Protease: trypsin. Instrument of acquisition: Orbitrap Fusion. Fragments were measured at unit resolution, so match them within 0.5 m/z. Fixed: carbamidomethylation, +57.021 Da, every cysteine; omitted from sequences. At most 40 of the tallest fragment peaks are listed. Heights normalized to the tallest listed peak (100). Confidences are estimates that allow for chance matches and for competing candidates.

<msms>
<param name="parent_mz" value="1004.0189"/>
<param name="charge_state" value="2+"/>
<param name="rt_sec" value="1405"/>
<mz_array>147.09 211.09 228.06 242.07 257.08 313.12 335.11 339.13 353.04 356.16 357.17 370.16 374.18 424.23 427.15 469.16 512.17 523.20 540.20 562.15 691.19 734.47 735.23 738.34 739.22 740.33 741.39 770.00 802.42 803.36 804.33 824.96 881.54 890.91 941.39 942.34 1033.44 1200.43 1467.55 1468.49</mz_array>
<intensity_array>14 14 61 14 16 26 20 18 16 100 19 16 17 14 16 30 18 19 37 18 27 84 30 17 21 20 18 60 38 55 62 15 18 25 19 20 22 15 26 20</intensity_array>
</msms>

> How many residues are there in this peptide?
A total of 17 residues.

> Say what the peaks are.
y2 +CR 335.11; y4 +QV 562.15; y5 +E 691.19; y6 +I 804.33; y7 +H 941.39; y9 +MQ 1200.43; y12 +PGI 1467.55; y12 2+ 734.47; y13 2+ +A 770.00; y15 2+ +QI 890.91; b2 +VQ 228.06; b3 +Q 356.16; b4 +I 469.16; b5 +A 540.20; y15-H2O 2+ 881.54; b2-NH3 211.09; b3-NH3 339.13; b5-NH3 523.20; a5 512.17; b3 13C 357.17; y12 13C 1468.49

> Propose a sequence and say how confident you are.
VQQIAPGIMQHIEQVCR [0.99]

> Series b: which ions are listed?
b2, b3, b4 and b5.

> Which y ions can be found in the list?
y2, y4, y5, y6, y7, y9, y12, y13 and y15.

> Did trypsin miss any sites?
There are none.

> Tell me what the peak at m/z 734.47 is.
The signal at m/z 734.47 corresponds to y12 2+, namely the last 12 residues (PGIMQHIEQVCR), charge 2+.